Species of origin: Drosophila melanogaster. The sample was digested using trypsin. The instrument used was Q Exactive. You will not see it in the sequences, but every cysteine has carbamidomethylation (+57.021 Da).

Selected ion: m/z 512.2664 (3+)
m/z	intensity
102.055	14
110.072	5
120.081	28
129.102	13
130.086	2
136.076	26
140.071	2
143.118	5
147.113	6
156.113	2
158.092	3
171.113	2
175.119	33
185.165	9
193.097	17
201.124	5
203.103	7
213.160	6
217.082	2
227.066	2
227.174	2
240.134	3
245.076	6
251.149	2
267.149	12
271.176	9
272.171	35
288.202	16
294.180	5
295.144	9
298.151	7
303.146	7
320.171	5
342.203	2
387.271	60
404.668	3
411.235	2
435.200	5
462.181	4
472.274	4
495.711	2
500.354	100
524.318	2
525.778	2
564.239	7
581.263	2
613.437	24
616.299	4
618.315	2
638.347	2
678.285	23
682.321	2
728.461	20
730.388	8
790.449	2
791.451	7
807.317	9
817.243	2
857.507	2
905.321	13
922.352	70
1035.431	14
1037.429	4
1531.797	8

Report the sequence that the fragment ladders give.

Given a precursor m/z of 512.2664 and a charge of 3+, the neutral mass equals 1533.777 Da.

y fragments, read from the C-terminus, starting with one water and one proton (19.018):
y1 175.119: +156.101 = R
y2 288.202: +113.083 = L/I
y3 387.271: +99.069 = V
y4 500.354: +113.083 = L/I
y5 613.437: +113.083 = L/I
y6 728.461: +115.024 = D
y7 857.507: +129.046 = E
Last y ion to whole peptide (MH+): 677.28 = a stretch of undetermined residues

b-ion ladder, read starting at the N-terminus, from a single proton (1.007):
b2 320.171: +319.164 = a mass that would fit R + Y
b3 435.200: +115.029 = D
b4 564.239: +129.039 = E
b5 678.285: +114.046 = N
b6 807.317: +129.032 = E
b7 922.352: +115.035 = D
b8 1035.431: +113.079 = L/I

From these steps alone: [319.164]DENEDLLVLR. Leu and Ile weigh the same, so both are written L.

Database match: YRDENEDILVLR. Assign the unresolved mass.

319.164 Da is YR, whose residues add up to 319.164.
The peptide's calculated mass is 1533.779 Da.

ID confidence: 0.99
What each peak is:
m/z 175.119: y1
m/z 288.202: y2
m/z 387.271: y3
m/z 500.354: y4
m/z 613.437: y5
m/z 728.461: y6
m/z 857.507: y7
m/z 320.171: b2
m/z 435.200: b3
m/z 564.239: b4
m/z 678.285: b5
m/z 807.317: b6
m/z 922.352: b7
m/z 1035.431: b8
m/z 158.092: y1-NH3
m/z 271.176: y2-NH3
m/z 303.146: b2-NH3
m/z 905.321: b7-NH3
m/z 185.165: int(LV-CO)
m/z 213.160: int(LV)
m/z 217.082: int(DE-CO)
m/z 227.066: int(DE-H2O)
m/z 227.174: int(IL)
m/z 245.076: int(DE)
m/z 342.203: int(DIL)
m/z 102.055: immonium E
m/z 136.076: immonium Y